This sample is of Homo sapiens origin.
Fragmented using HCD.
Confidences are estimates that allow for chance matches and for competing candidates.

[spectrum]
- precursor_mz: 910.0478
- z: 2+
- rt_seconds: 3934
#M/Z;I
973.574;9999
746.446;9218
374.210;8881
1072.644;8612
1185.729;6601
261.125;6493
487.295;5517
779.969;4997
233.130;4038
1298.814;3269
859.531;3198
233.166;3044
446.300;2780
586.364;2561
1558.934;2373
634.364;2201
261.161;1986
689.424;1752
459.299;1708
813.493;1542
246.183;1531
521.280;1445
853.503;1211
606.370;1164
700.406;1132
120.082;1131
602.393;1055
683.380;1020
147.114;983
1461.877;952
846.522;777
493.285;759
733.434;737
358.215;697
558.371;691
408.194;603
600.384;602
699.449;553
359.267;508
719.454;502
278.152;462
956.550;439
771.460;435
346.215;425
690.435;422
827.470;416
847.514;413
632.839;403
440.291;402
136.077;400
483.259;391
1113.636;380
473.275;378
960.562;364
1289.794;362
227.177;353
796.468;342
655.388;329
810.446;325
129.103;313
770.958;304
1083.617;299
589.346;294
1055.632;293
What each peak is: 147.114 [y1 +K]; 246.183 [y2 +V]; 359.267 [y3 +I]; 446.300 [y4 +S]; 602.393 [y6 +GV]; 689.424 [y7 +S]; 746.446 [y8 +G]; 859.531 [y9 +I]; 973.574 [y10 +N]; 487.295 [y10++]; 1072.644 [y11 +V]; 1185.729 [y12 +L]; 1298.814 [y13 +L]; 1461.877 [y14 +Y]; 1558.934 [y15 +P]; 779.969 [y15++]; 853.503 [y16++ +F]; 261.161 [b2 +IF]; 358.215 [b3 +P]; 521.280 [b4 +Y]; 634.364 [b5 +L]; 846.522 [b7 +LV]; 960.562 [b8 +N]; 129.103 [y1-H2O]; 956.550 [y10-NH3]; 770.958 [y15-H2O++]; 771.460 [y15-NH3++]; 1055.632 [b9-H2O]; 1113.636 [b10-NH3]; 233.166 [a2]; 493.285 [a4]; 606.370 [a5]; 227.177 [LL internal]; 233.130 [PY-CO internal]; 261.125 [PY internal]; 374.210 [PYL internal]; 408.194 [FPY internal]; 440.291 [LLVN internal]; 586.364 [PYLLV internal]; 700.406 [PYLLVN internal]; 120.082 [immonium F]; 136.077 [immonium Y]
What it could be:
  IFPYLLVNIGSGVSIVK: near certain, 99%
Modified residues: none | Chemical formula: C88H143N19O22 | Monoisotopic mass: 1818.0655 Da | Explained intensity: 89% | Precursor neutral mass: 1818.081 Da